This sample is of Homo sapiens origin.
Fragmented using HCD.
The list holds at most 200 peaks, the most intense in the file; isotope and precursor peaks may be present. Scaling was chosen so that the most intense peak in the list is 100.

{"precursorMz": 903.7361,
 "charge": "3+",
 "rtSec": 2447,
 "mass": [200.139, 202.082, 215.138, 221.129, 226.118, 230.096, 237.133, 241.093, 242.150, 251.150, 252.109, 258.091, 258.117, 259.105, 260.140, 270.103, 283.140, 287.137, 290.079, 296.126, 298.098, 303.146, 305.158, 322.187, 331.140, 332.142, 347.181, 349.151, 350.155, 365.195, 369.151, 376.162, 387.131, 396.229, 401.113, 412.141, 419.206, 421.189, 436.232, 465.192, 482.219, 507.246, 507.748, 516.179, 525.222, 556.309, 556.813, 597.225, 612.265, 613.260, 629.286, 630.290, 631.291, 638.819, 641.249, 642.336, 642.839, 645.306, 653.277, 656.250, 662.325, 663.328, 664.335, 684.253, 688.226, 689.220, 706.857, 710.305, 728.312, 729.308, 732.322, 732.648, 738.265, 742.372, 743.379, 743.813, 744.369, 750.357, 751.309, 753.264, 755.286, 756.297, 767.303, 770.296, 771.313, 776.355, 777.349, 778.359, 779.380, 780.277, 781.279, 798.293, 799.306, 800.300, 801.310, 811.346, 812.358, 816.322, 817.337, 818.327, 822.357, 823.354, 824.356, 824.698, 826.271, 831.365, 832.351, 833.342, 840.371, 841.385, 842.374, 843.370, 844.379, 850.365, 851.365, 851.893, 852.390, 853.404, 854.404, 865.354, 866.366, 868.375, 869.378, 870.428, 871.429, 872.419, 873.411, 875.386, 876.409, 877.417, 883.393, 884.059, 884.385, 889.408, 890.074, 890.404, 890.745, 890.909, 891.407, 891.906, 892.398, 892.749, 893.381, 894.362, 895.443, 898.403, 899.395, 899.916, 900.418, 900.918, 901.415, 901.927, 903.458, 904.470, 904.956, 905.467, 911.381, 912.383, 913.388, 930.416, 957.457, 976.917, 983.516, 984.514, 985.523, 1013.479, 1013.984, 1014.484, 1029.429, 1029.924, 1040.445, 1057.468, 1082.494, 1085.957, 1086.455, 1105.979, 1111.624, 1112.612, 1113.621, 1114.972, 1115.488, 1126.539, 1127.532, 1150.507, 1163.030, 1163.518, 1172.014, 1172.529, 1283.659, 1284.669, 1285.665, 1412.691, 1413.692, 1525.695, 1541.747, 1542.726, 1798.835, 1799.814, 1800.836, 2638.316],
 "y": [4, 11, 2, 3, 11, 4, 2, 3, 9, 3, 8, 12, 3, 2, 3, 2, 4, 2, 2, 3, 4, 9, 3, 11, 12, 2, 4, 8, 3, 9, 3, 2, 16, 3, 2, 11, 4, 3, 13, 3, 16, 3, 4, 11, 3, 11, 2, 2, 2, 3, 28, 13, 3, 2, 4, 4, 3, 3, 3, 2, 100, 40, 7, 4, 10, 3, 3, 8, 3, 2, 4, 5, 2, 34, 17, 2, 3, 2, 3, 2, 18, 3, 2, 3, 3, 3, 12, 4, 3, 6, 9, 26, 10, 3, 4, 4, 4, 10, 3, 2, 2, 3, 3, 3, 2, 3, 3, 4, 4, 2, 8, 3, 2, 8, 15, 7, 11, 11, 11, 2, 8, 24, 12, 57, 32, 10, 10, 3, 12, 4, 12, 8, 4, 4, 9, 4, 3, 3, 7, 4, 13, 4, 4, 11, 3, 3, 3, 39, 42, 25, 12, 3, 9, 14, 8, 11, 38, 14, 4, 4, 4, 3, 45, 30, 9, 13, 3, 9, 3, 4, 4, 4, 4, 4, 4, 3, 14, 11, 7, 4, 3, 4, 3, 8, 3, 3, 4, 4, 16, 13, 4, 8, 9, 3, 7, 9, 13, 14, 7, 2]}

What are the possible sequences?
[+43.0058]-GTGQC[+57.0215]HNIPC[+57.0215]EEGDKLQLFC[+57.0215]FR, probability 99%

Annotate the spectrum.
202.082 [b2]; 230.096 [PC[+57.0215]-CO internal]; 241.093 [b3-H2O]; 242.150 [LQ internal]; 252.109 [HN internal]; 258.091 [PC[+57.0215] internal]; 259.105 [b3]; 270.103 [C[+57.0215]H-CO internal]; 287.137 [TGQ internal]; 290.079 [C[+57.0215]E internal]; 298.098 [C[+57.0215]H internal]; 305.158 [y2-NH3]; 322.187 [y2]; 365.195 [HNI internal]; 369.151 [b4-H2O]; 387.131 [PC[+57.0215]E internal]; 412.141 [C[+57.0215]HN internal]; 421.189 [LFC[+57.0215] internal]; 465.192 [y3-NH3]; 482.219 [y3]; 516.179 [PC[+57.0215]EE internal]; 525.222 [C[+57.0215]HNI internal]; 556.309 [y8++]; 556.813 [y8++ isotope]; 612.265 [y4-NH3]; 629.286 [y4]; 630.290 [y4 isotope]; 631.291 [y4 2nd isotope]; 642.336 [y10++]; 642.839 [y10++ isotope]; 684.253 [b6]; 688.226 [PC[+57.0215]EEGD internal]; 706.857 [y11++]; 742.372 [y5]; 743.379 [y5 isotope]; 770.296 [a7]; 780.277 [b7-H2O]; 781.279 [b7-NH3]; 798.293 [b7]; 842.374 [y13-H2O++]; 853.404 [y6-NH3]; 854.404 [y6-NH3 isotope]; 870.428 [y6]; 871.429 [y6 isotope]; 891.407 [y14-NH3++]; 891.906 [y14-NH3++ isotope]; 893.381 [b8-H2O]; 894.362 [b8-NH3]; 899.916 [y14++]; 900.418 [y14++ isotope]; 900.918 [y14++ 2nd isotope]; 901.415 [y14++ 3rd isotope]; 911.381 [b8]; 912.383 [b8 isotope]; 913.388 [b8 2nd isotope]; 983.516 [y7]; 984.514 [y7 isotope]; 985.523 [y7 2nd isotope]; 1013.479 [y16++]; 1013.984 [y16++ isotope]; 1105.979 [b19-NH3++]; 1111.624 [y8]; 1283.659 [y10]; 1284.669 [y10 isotope]; 1285.665 [y10 2nd isotope]; 1412.691 [y11]; 1413.692 [y11 isotope]; 1541.747 [y12]; 1798.835 [y14]

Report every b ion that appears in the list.
b2, b3, b6, b7 and b8.

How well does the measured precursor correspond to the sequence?
Error -1.1 ppm vs. calculated m/z 903.7371.